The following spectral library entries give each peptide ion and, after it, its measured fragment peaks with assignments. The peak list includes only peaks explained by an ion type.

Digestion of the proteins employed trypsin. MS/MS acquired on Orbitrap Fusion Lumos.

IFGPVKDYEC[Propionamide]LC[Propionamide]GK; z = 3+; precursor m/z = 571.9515
120.081 98 F immonium
127.086 20 GP-CO internal
129.102 58 y1-H2O
147.113 12 y1
155.082 34 GP internal
186.124 11 y2-H2O
204.134 24 y2
233.165 100 a2
254.151 22 GPV internal
261.161 24 b2
378.182 58 y3
491.266 24 y4
600.771 36 y9²⁺
665.316 34 y5
698.833 24 y11²⁺
727.345 89 y12²⁺
794.350 24 y6
800.878 47 y13²⁺
957.415 29 y7
1072.443 62 y8
1200.538 35 y9
1223.578 14 b10
P(correct): 99%